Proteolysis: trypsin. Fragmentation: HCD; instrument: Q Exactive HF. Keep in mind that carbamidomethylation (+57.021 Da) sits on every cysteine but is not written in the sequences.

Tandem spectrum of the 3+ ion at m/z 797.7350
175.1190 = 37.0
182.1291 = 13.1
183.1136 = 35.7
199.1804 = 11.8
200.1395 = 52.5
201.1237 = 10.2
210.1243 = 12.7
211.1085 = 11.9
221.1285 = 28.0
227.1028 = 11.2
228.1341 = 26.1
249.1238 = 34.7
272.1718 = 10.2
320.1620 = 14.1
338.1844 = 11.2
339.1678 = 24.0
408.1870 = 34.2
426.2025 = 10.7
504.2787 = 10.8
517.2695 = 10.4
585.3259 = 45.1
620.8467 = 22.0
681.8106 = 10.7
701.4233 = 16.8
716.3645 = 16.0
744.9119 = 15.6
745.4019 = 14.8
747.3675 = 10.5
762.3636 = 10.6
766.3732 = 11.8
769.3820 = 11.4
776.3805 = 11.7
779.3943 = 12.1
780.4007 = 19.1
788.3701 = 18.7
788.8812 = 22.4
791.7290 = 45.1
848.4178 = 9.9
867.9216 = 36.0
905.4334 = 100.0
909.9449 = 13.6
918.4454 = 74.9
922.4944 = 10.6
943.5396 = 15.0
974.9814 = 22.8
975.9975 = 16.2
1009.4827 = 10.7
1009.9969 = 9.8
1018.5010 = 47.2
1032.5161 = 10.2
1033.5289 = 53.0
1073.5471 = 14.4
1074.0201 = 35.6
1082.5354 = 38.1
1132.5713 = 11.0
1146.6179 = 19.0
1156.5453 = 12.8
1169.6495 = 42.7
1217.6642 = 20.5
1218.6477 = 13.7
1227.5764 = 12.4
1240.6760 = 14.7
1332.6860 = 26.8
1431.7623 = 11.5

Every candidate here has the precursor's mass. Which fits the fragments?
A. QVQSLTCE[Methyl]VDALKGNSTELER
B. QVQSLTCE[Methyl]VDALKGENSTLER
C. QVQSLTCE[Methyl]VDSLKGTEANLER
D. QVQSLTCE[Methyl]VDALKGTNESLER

QVQSLTCE[Methyl]VDALKGTNESLER, listed as D.

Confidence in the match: good, 90%
Peaks accounted for: 175.12 y1; 183.11 internal SL-H2O; 200.14 a2; 201.12 internal SL; 210.12 b2-H2O; 211.11 b2-NH3; 228.13 b2; 338.18 b3-H2O; 339.17 b3-NH3; 426.20 b4-NH3; 504.28 y4; 517.27 y9²⁺; 716.36 y13²⁺; 747.37 y6; 779.39 y14-NH3²⁺; 791.73 p-H2O³⁺; 848.42 y7; 867.92 y15²⁺; 905.43 y8; 909.94 y16-NH3²⁺; 918.45 y16²⁺; 974.98 y17²⁺; 1009.48 y18-H2O²⁺; 1010.00 y18-NH3²⁺; 1018.50 y18²⁺; 1033.53 y9; 1073.55 y19-H2O²⁺; 1074.02 y19-NH3²⁺; 1082.54 y19²⁺; 1146.62 y10; 1156.55 b10-H2O; 1217.66 y11; 1227.58 b11-H2O; 1332.69 y12; 1431.76 y13